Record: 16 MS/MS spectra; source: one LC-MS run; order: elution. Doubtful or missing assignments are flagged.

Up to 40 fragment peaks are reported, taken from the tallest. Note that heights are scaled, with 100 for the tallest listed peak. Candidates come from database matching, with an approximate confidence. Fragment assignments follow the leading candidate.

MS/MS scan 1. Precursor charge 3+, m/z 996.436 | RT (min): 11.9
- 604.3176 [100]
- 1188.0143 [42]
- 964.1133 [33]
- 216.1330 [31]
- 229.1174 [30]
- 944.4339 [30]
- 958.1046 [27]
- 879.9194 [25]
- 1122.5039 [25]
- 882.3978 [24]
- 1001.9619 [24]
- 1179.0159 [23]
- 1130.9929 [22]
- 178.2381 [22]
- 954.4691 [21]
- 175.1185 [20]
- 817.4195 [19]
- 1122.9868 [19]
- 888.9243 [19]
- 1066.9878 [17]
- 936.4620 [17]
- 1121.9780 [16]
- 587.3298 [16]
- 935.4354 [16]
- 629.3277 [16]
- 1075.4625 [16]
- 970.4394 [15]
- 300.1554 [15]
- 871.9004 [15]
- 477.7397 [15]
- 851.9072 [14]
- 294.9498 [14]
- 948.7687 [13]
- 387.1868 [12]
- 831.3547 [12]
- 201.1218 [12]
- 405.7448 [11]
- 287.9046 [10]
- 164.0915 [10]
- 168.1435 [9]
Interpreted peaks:
175.12 y1
587.33 y6
817.42 y8
954.47 y9
477.74 y9^2
604.32 y11^2
229.12 b2
300.16 b3
387.19 b4
629.33 b6
936.46 y9-H2O
879.92 y17-H3PO4^2
944.43 y18-H3PO4^2
1001.96 y19-H3PO4^2
1130.99 y21-H3PO4^2
1188.01 y22-H3PO4^2
201.12 a2
216.13 internal SK
Likeliest peptide: IDASKNEEDEGHSNSS[Phospho]PRHTEAAAAQR
ID confidence: 85%
Next best: IDASKNEEDEGHS[Phospho]NSSPRHTEAAAAQR [10%]; IDASKNEEDEGHSNS[Phospho]SPRHTEAAAAQR [5%]
The doubt is over which residue is modified.
Calculated monoisotopic mass: 2986.2802 Da
From protein: Heterogeneous nuclear ribonucleoprotein D0 (Hnrnpd, Q60668)
Protein positions: 68-94
Precursor neutral mass: 2986.286 Da
Stretches of unproven order: I1-D2, K5-N6, E7-S16, P17-R18, T20-E21, A22-Q26

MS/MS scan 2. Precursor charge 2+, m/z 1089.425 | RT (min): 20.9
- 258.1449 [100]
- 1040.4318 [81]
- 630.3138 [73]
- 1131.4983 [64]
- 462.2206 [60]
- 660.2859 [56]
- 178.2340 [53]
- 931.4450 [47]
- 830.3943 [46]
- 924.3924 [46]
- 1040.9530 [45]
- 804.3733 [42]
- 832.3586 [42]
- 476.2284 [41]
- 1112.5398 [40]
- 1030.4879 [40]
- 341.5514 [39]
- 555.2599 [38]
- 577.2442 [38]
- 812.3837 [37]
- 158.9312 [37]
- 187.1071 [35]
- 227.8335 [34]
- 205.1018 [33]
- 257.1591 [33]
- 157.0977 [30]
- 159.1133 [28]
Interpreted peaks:
630.31 y5
804.37 y7
1030.49 y9
187.11 b2
257.16 y2-H2O
258.14 y2-NH3
159.11 a2
1040.43 precursor-H3PO4^2
Likeliest peptide: SVYSGQDDES[Phospho]PESSPEEQK
ID confidence: 50%
Next best: something unlisted [50%]
Precursor neutral mass: 2176.835 Da

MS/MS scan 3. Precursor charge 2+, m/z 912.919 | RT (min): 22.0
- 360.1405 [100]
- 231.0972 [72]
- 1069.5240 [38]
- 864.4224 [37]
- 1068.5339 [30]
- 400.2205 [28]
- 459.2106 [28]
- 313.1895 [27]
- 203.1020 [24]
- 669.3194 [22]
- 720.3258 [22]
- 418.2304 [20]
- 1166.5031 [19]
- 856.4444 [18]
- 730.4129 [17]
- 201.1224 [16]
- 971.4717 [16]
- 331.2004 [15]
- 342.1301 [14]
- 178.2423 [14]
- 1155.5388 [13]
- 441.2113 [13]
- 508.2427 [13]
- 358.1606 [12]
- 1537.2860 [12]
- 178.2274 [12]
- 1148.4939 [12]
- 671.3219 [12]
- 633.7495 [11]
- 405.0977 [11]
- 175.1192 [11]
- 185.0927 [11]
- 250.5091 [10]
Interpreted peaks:
331.20 y3
418.23 y4
730.41 y7
1166.50 y11
231.10 b2
360.14 b3
459.21 b4
313.19 y3-H2O
400.22 y4-H2O
856.44 y9-H3PO4
971.47 y10-H3PO4
1068.53 y11-H3PO4
1148.49 y11-H2O
342.13 b3-H2O
203.10 a2
185.09 internal SP
201.12 internal LS
358.16 internal EEV
Likeliest peptide: TEEVLSPDGS[Phospho]PSKSPSK
ID confidence: 95%
Calculated monoisotopic mass: 1823.8190 Da
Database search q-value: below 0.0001
From protein: Gamma-adducin (Add3, Q9QYB5)
Protein positions: 668-684
Precursor neutral mass: 1823.823 Da
Stretches of unproven order: T1-E2, L5-S6, P7-S10, P11-K13, P15-K17

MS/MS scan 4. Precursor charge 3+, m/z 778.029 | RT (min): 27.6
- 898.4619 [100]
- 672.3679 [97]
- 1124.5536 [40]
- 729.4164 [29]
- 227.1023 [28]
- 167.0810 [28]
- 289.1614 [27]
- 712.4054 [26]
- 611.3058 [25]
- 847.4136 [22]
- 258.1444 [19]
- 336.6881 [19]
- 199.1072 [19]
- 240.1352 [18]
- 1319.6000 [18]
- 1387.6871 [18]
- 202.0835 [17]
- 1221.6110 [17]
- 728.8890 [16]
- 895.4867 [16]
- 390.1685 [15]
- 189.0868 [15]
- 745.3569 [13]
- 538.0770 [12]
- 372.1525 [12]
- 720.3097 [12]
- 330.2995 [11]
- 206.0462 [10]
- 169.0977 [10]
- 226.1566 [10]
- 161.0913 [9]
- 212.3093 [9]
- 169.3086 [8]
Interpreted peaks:
672.37 y7
336.69 y7^2
898.46 y9
1124.55 y11
1221.61 y12
611.31 y12^2
189.09 b2
847.41 b8
258.14 y2-NH3
1387.69 y14-H3PO4
372.15 b4-H2O
161.09 a2
169.10 internal PA
199.11 internal TP
202.08 internal SN
227.10 internal PE
Likeliest peptide: TSNSVEKTPS[Phospho]PPEPEPAGTAQK
ID confidence: 85%
Next best: something unlisted [15%]
Calculated monoisotopic mass: 2331.0632 Da
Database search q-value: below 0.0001
From protein: Breast carcinoma-amplified sequence 1 homolog (Bcas1, Q80YN3)
Protein positions: 516-537
Precursor neutral mass: 2331.065 Da
Stretches of unproven order: T1-S2, N3-T8, P9-S10, P12-E13, P14-E15, P16-K22

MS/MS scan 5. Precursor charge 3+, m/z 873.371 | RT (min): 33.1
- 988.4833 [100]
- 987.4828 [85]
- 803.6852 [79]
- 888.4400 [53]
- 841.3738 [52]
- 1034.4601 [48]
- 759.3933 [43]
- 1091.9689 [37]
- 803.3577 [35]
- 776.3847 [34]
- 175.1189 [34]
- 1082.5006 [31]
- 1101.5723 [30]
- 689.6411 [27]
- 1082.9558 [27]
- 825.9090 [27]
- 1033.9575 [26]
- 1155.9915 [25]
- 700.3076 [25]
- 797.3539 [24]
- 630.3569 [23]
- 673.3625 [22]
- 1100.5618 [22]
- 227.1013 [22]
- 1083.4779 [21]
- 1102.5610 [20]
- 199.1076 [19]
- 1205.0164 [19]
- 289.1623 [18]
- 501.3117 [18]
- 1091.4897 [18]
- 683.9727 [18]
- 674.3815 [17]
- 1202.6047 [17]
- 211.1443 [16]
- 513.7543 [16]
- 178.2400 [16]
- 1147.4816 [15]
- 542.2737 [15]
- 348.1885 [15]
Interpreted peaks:
175.12 y1
289.16 y3
501.31 y5
630.36 y6
759.39 y7
888.44 y8
1082.96 y20^2
211.14 b2
1033.96 y20-H3PO4^2
1034.46 y20-H3PO4^2 13C
Likeliest peptide: LPENGGNRAEDS[Phospho]SEGHEEEVLGGR
ID confidence: 55%
Next best: LPENGGNRAEDSS[Phospho]EGHEEEVLGGR [35%]
The doubt is over which residue is modified.
From protein: Receptor-type tyrosine-protein phosphatase-like N (Ptprn, Q60673)
Protein positions: 296-319
Precursor neutral mass: 2617.091 Da

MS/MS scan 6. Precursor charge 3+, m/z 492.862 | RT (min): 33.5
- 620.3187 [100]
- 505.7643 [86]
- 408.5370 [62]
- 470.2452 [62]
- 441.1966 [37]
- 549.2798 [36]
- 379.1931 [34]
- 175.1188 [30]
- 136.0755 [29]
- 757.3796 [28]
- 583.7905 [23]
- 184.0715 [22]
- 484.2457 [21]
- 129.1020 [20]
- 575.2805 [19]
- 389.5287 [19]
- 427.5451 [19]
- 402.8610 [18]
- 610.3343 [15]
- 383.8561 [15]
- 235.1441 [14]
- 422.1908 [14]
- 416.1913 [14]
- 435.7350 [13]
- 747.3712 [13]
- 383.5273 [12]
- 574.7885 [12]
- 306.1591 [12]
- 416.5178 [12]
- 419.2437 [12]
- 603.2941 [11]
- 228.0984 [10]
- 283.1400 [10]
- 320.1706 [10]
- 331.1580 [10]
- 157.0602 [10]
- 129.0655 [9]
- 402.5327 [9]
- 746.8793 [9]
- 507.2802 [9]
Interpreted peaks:
175.12 y1
306.16 y2
419.24 y3
620.32 y5
757.38 y6
379.19 y6^2
435.74 y7^2
603.29 y5-NH3
470.25 y8-H3PO4^2
505.76 y9-H3PO4^2
549.28 y10-H3PO4^2
184.07 b3-H3PO4
Likeliest peptide: GGS[Phospho]SAS[Phospho]LHNSLMR
ID confidence: 95%
Calculated monoisotopic mass: 1475.5629 Da
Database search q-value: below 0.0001
From protein: Sodium/potassium/calcium exchanger 2 (Slc24a2, Q8BUN9)
Protein positions: 332-344
Precursor neutral mass: 1475.564 Da
Stretches of unproven order: G1-S6, N9-S10

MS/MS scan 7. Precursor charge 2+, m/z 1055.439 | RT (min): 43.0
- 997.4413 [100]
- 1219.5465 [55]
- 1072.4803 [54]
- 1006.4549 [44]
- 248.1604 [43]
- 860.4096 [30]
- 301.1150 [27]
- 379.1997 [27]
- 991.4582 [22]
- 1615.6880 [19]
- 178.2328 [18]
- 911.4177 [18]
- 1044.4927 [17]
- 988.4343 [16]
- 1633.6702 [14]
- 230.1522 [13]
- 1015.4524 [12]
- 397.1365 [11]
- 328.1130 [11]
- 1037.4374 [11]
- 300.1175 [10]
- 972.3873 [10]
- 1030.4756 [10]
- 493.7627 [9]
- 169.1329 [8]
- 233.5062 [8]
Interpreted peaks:
248.16 y2
379.20 y3
301.12 b3
1072.48 b9
1219.55 b10
230.15 y2-H2O
1633.67 b14-H3PO4
1044.49 a9
Likeliest peptide: GDQLMNRQEFSS[Phospho]EEMTK
ID confidence: 65%
Next best: GDQLMNRQEFS[Phospho]SEEMTK [25%]
The doubt is over which residue is modified.
Precursor neutral mass: 2108.863 Da

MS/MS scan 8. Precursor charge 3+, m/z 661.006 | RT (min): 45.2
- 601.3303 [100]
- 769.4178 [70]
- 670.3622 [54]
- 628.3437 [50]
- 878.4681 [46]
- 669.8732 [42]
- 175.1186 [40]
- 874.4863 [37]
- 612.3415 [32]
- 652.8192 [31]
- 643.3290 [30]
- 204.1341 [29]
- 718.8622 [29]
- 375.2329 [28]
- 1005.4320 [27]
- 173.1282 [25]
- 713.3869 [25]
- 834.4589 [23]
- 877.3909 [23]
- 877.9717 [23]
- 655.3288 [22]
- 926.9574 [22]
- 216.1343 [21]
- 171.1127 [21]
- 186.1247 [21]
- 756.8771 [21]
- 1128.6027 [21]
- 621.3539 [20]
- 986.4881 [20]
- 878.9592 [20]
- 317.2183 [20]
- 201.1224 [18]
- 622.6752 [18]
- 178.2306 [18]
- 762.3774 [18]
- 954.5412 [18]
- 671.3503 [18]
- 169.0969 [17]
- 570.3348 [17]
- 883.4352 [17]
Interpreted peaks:
175.12 y1
375.23 y3
601.33 y5
718.86 y13^2
762.38 y14^2
883.44 y16^2
926.96 y17^2
216.13 b2
769.42 y7-H3PO4
954.54 y9-H3PO4
1128.60 y11-H3PO4
669.87 y13-H3PO4^2
713.39 y14-H3PO4^2
834.46 y16-H3PO4^2
877.97 y17-H3PO4^2
628.34 precursor-H3PO4^3
655.33 precursor-NH3^3
173.13 internal SL-CO
186.12 internal GK
201.12 internal SL
878.47 y17-H3PO4^2 13C
Likeliest peptide: KSLESPLSSGKVS[Phospho]PESIR
ID confidence: 99%
Calculated monoisotopic mass: 1979.9929 Da
From protein: Protein turtle homolog B (Igsf9b, E9PZ19)
Protein positions: 771-788
Precursor neutral mass: 1979.996 Da
Stretches of unproven order: L3-E4, P6-S13, P14-E15, S16-I17

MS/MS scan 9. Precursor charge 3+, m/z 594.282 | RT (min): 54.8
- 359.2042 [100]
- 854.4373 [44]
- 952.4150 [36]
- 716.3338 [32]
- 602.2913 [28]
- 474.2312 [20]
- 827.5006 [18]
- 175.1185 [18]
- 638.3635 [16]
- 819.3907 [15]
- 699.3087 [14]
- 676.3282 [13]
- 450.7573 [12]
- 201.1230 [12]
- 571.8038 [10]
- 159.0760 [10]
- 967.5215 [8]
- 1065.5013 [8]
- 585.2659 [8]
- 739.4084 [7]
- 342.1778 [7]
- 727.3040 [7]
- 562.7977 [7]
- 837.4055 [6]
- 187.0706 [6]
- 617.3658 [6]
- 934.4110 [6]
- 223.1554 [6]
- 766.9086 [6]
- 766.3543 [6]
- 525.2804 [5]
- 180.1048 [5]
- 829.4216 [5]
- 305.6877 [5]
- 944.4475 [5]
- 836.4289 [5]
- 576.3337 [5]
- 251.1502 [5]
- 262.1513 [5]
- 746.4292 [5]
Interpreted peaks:
175.12 y1
262.15 y2
359.20 y3
180.10 y3^2
474.23 y4
602.29 y5
716.33 y6
829.42 y7
944.45 y8
187.07 b2
952.42 b8
1065.50 b9
342.18 y3-NH3
585.27 y5-NH3
699.31 y6-NH3
525.28 b5-H3PO4
638.36 b6-H3PO4
739.41 b7-H3PO4
854.44 b8-H3PO4
934.41 b8-H2O
967.52 b9-H3PO4
159.08 a2
Likeliest peptide: DALRS[Phospho]LTDLNQDPSR
ID confidence: 99%
Calculated monoisotopic mass: 1779.8153 Da
From protein: Phospholipid phosphatase-related protein type 4 (Plppr4, Q7TME0)
Protein positions: 343-357
Precursor neutral mass: 1779.824 Da
Stretches of unproven order: D1-A2, L3-T7

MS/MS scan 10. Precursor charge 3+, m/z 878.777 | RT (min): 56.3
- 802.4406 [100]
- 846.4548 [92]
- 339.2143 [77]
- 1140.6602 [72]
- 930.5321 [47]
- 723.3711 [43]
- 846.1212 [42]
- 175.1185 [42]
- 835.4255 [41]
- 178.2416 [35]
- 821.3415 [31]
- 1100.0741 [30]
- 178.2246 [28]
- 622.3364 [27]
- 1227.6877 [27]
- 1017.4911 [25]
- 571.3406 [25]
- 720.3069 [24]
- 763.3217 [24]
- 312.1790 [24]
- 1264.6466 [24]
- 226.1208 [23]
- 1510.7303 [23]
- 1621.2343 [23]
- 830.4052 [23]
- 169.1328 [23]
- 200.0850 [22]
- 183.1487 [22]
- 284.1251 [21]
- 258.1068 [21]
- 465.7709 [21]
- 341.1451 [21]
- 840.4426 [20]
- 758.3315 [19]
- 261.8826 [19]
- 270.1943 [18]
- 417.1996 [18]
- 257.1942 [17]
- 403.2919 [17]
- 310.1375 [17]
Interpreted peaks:
175.12 y1
802.44 y7
930.53 y8
465.77 y8^2
1140.66 y10
1227.69 y11
270.19 b2
720.31 b6
821.34 b7
1017.49 b9
339.21 b3-H3PO4
622.34 b6-H3PO4
723.37 b7-H3PO4
846.12 precursor-H3PO4^3
284.13 internal PAD
846.45 precursor-H3PO4^3 13C
Likeliest peptide: RIS[Phospho]PADTPVSESSSPLKSEVLAQR
ID confidence: 90%
Calculated monoisotopic mass: 2633.3062 Da
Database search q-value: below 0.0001
From protein: T-box brain protein 1 (Tbr1, Q64336)
Protein positions: 638-661
Precursor neutral mass: 2633.309 Da
Stretches of unproven order: R1-I2, S3-D6, P8-V9, S10-S13, P15-L16, S18-Q23

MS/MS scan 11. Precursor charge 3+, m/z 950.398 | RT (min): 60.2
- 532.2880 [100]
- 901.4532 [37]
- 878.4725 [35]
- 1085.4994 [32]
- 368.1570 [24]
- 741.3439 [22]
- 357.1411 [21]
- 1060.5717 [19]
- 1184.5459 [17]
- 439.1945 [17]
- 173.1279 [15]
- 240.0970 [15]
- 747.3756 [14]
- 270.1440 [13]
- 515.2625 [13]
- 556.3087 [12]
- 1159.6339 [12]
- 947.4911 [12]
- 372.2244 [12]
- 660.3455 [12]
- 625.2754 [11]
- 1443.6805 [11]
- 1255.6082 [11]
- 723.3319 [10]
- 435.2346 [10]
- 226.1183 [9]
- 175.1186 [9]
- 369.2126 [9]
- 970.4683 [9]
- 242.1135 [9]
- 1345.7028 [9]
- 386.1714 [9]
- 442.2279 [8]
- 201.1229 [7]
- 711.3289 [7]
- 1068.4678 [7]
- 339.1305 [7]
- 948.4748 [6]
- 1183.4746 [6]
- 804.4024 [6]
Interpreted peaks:
175.12 y1
435.23 y3
532.29 y4
660.35 y5
747.38 y6
804.40 y7
901.45 y8
1183.47 y10
201.12 b2
515.26 y4-NH3
442.23 y8-H2O^2
970.47 y9-H3PO4
1085.50 y10-H3PO4
1255.61 y12-H3PO4
1443.68 y14-H3PO4
270.14 b3-H3PO4
369.21 b4-H3PO4
741.34 b8-H3PO4
173.13 a2
226.12 internal QP
242.11 internal PGS
357.14 internal PGSD
Likeliest peptide: TVS[Phospho]VEGDAPGSDLSTAVDS[Phospho]PGSQPPYR
ID confidence: 65%
Next best: TVSVEGDAPGS[Phospho]DLSTAVDS[Phospho]PGSQPPYR [20%]; something unlisted [15%]
The doubt is over which residue is modified.
Precursor neutral mass: 2848.172 Da

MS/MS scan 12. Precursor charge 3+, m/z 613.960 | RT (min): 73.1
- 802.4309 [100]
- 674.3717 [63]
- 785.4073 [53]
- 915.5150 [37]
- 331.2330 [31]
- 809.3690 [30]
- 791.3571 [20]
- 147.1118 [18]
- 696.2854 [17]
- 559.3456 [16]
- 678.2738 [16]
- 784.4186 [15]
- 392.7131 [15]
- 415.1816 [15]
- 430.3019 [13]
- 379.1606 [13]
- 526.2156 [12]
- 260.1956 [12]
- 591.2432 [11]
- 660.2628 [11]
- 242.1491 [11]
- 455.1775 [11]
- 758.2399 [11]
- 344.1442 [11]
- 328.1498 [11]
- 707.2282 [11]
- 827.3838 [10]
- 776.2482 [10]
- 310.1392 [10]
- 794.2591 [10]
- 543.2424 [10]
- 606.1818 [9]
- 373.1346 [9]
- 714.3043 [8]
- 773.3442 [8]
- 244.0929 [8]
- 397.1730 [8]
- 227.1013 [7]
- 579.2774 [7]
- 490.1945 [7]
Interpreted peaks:
147.11 y1
260.20 y2
331.23 y3
430.30 y4
559.35 y5
674.37 y6
802.43 y7
915.52 y8
784.42 y7-H2O
785.41 y7-NH3
392.71 y7-H2O^2
397.17 b4-H3PO4
526.22 b5-H3PO4
606.18 b5-H2O
707.23 b6-H2O
794.26 b7-H2O
827.38 b8-H3PO4
227.10 internal PE
242.15 internal IQ
244.09 internal QD
310.14 internal PET-H2O
328.15 internal PET
344.14 internal DEV
373.13 internal QDE
415.18 internal PETS
Likeliest peptide: ETS[Phospho]PETSLIQDEVALK
ID confidence: 85%
Next best: ET[Phospho]SPETSLIQDEVALK [15%]
The doubt is over which residue is modified.
Calculated monoisotopic mass: 1838.8551 Da
From protein: Microtubule-associated protein 2 (Map2, P20357)
Protein positions: 1159-1174
Precursor neutral mass: 1838.858 Da
Stretches of unproven order: E1-L8

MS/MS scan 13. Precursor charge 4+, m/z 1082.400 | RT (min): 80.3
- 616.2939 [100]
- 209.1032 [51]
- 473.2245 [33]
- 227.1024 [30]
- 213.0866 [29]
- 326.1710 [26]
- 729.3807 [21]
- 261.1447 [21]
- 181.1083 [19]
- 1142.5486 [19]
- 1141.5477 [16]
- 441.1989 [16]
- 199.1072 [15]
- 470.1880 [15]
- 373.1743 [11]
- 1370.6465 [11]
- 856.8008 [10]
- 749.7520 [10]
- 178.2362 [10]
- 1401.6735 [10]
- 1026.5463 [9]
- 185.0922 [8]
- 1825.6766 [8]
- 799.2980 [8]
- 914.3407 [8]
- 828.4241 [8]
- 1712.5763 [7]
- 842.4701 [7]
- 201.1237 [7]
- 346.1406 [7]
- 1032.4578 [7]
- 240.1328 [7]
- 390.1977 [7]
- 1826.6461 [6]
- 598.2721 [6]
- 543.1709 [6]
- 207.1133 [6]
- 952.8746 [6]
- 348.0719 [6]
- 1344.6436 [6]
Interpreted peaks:
261.14 y2
473.22 y4
749.75 b13^2
799.30 b14^2
1712.58 b15
856.80 b15^2
1825.68 b16
346.14 b3-H2O
952.87 b17-H2O^2
207.11 a2
Likeliest peptide: FSEM[Oxidation]MDHMGGDEDVDLPEVDGADDDSQDS[Phospho]DDEKMPDLE
ID confidence: 20%
Next best: FSEMMDHM[Oxidation]GGDEDVDLPEVDGADDDS[Phospho]QDSDDEKMPDLE [15%]; FSEMM[Oxidation]DHMGGDEDVDLPEVDGADDDS[Phospho]QDSDDEKMPDLE [10%]; FSEM[Oxidation]MDHMGGDEDVDLPEVDGADDDS[Phospho]QDSDDEKMPDLE [10%]; something unlisted [45%]
The doubt is over which residue is modified.
Precursor neutral mass: 4325.571 Da

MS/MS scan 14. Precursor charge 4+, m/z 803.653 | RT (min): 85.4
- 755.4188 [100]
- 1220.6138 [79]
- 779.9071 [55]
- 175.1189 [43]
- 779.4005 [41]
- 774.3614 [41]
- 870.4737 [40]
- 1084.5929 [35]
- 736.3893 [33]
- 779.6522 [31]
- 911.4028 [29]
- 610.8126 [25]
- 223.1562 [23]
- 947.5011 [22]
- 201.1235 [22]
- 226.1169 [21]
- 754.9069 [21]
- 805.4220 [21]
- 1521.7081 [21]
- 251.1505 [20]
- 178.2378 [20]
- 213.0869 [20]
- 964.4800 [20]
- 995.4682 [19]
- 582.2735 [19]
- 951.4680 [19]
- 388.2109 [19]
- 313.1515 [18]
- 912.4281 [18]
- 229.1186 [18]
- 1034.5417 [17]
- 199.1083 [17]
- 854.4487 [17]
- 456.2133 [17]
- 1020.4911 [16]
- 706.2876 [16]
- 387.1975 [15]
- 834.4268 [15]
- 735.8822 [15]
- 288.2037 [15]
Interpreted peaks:
175.12 y1
387.20 y3
774.36 y6
911.40 y7
456.21 y7^2
1220.61 y10
610.81 y10^2
735.88 y12^2
951.47 b9-H3PO4
947.50 b17-H3PO4^2
388.21 internal HHI
Likeliest peptide: [Acetyl]-MDS[Phospho]PPKLTGETLIVHHIPLVHC[Carbamidomethyl]QVPDR
ID confidence: 75%
Next best: [Acetyl]-MDSPPKLT[Phospho]GETLIVHHIPLVHC[Carbamidomethyl]QVPDR [10%]; [Acetyl]-MDSPPKLTGET[Phospho]LIVHHIPLVHC[Carbamidomethyl]QVPDR [5%]
The doubt is over which residue is modified.
From protein: AP-4 complex accessory subunit RUSC2 (Rusc2, Q80U22)
Protein positions: 1-27
Precursor neutral mass: 3210.583 Da

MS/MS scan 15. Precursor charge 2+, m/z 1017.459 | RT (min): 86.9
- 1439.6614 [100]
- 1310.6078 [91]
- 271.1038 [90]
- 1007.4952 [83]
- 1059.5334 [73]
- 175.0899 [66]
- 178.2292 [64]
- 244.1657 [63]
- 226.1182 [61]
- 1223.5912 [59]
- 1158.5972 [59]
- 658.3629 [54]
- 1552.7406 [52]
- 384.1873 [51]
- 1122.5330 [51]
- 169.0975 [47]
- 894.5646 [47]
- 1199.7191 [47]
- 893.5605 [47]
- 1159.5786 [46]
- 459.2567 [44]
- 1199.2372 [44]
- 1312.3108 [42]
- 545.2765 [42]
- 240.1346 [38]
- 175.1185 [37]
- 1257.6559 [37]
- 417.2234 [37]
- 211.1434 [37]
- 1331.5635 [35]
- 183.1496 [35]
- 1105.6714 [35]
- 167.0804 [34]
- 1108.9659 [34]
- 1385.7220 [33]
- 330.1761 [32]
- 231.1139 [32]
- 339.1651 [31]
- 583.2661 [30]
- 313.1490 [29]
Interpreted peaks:
175.12 y1
417.22 y3
545.28 y4
658.36 y5
1007.50 y7
1122.53 y8
1223.59 y9
1310.61 y10
1439.66 y11
1552.74 y12
271.10 b3-H3PO4
384.19 b4-H3PO4
Likeliest peptide: S[Phospho]NSLLESTDYWLQNQR
ID confidence: 65%
Next best: SNS[Phospho]LLESTDYWLQNQR [25%]
The doubt is over which residue is modified.
From protein: A-kinase anchor protein SPHKAP (Sphkap, Q6NSW3)
Protein positions: 48-63
Precursor neutral mass: 2032.903 Da

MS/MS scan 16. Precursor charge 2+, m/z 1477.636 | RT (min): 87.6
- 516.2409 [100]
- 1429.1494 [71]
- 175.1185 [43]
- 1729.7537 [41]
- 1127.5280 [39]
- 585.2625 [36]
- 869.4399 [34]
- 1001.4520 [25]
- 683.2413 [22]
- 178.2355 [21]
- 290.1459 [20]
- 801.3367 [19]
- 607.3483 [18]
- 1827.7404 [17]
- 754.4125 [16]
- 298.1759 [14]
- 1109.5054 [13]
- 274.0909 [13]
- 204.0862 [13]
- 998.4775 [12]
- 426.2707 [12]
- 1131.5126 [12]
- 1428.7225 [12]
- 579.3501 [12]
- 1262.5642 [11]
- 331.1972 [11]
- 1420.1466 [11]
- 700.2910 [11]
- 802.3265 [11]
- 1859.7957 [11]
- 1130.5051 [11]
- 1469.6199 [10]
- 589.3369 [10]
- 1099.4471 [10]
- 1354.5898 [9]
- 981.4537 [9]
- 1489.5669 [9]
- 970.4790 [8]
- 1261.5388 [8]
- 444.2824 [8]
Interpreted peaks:
175.12 y1
290.15 y2
516.24 y4
683.24 y5
1827.74 y15
331.20 b3
444.28 b4
607.35 b5
754.41 b6
869.44 b7
998.48 b8
1127.53 b9
585.26 y5-H3PO4
700.29 y6-H3PO4
1001.45 y9-H3PO4
1130.51 y10-H3PO4
1261.54 y11-H3PO4
1729.75 y15-H3PO4
426.27 b4-H2O
589.34 b5-H2O
981.45 b8-NH3
1109.51 b9-H2O
579.35 a5
1131.51 y10-H3PO4 13C
Likeliest peptide: KTTLYFDEEPELEMESLTDS[Phospho]PEDR
ID confidence: 98%
Calculated monoisotopic mass: 2953.2464 Da
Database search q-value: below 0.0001
From protein: Protein piccolo (Pclo, Q9QYX7)
Protein positions: 1623-1646
Precursor neutral mass: 2953.257 Da
Stretches of unproven order: K1-T3, P10-D19, P21-E22

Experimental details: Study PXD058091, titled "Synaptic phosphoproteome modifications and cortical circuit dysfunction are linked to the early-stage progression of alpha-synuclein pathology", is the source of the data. The sample analysed here came from Mus musculus. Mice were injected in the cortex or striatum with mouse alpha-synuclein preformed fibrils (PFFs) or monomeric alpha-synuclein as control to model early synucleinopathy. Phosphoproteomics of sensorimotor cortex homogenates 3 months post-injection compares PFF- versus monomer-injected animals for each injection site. Sample conditions: strain: C57; material: sensorimotor cortex homogenate; treatment: alpha-synuclein preformed fibrils; time: 3 months post-injection; extract: phosphopeptide enrichment (PolyMAC). Protein cleavage by trypsin. Instrument and fragmentation method: Orbitrap Fusion Lumos, HCD.